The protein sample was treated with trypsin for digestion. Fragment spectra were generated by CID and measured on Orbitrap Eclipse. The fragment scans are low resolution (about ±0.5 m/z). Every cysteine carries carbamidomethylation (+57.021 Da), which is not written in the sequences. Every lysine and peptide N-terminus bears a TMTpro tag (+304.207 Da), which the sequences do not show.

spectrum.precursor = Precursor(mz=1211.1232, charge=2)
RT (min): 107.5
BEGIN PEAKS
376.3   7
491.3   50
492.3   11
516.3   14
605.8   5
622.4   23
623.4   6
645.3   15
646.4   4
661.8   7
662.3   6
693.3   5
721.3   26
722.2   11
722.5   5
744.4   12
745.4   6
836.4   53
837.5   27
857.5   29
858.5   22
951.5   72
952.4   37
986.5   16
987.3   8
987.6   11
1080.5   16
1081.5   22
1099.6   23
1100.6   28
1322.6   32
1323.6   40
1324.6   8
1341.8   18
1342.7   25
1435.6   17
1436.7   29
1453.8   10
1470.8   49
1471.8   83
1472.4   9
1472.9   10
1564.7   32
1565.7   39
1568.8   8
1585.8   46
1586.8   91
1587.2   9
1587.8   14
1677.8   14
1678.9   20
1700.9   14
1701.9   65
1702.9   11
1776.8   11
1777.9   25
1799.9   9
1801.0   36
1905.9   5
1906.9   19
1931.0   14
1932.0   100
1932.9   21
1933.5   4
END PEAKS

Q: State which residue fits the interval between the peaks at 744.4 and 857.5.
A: The residue mass of leucine or isoleucine (L/I) is 113.1, which matches the gap of 113.1.

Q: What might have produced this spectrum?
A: ADMVDDEEILELVELEVR [firm, 99%]

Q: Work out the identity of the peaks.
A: b1 (376.3), b2 (491.3), b2 isotope (492.3), y4 (516.3), b3 (622.4), b3 isotope (623.4), y5 (645.3), y5 isotope (646.4), y11-H2O++ (662.3), a4 (693.3), b4 (721.3), b4 isotope (722.2), y6 (744.4), y6 isotope (745.4), b5 (836.4), b5 isotope (837.5), y7 (857.5), b6 (951.5), b6 isotope (952.4), y8 (986.5), y8 isotope (987.3), b7 (1080.5), y9 (1099.6), b9 (1322.6), y11 (1341.8), b10 (1435.6), y12-NH3 (1453.8), y12 (1470.8), b11 (1564.7), b11 isotope (1565.7), y13-NH3 (1568.8), y13 (1585.8), b12 (1677.8), y14 (1700.9), b13 (1776.8), y15 (1799.9), b14 (1905.9), y16 (1931.0)

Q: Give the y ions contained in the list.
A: y4, y5, y6, y7, y8, y9, y11, y12, y13, y14, y15 and y16.

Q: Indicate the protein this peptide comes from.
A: Elongation factor Tu (tuf, A0A291QDM5), residues 140 to 157.